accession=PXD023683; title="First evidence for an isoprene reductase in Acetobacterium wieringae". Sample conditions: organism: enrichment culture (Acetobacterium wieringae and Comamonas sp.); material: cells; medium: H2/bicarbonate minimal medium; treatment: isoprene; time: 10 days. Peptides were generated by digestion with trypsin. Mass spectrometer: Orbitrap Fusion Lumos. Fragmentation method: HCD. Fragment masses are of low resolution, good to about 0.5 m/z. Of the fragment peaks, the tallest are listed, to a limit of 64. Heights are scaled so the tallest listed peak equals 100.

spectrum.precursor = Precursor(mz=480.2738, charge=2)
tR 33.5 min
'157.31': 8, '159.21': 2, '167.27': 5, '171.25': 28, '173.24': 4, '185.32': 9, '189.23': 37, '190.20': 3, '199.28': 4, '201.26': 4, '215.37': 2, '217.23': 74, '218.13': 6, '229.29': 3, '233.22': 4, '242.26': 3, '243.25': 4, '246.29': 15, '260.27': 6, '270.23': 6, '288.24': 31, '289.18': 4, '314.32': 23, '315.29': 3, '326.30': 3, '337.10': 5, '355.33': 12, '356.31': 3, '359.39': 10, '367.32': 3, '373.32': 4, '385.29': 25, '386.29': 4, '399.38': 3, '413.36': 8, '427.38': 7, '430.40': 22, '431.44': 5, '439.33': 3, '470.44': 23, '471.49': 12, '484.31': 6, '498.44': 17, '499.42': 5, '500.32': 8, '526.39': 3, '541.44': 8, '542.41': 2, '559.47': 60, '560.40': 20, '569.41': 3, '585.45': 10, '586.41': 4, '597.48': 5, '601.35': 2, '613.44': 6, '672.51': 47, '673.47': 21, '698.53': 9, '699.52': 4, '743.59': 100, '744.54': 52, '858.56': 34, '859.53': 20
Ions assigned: 246.29 [y2], 359.39 [y3], 430.40 [y4], 559.47 [y5], 672.51 [y6], 743.59 [y7], 858.56 [y8], 217.23 [b2], 288.24 [b3], 601.35 [b6], 229.29 [y2-NH3], 413.36 [y4-NH3], 541.44 [y5-H2O], 270.23 [b3-H2O], 189.23 [a2], 260.27 [a3], 373.32 [a4], 431.44 [y4 iso1], 560.40 [y5 iso1], 673.47 [y6 iso1], 744.54 [y7 iso1], 859.53 [y8 iso1]
What it could be:
  TDAIEALVK | 0.99
Modifications: none
Chemical formula: C42H74N10O15
Monoisotopic mass: 958.5335 Da
Error: -0.5 ppm
Bond coverage: 7 of 8
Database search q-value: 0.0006
Order taken from the database: V8-K9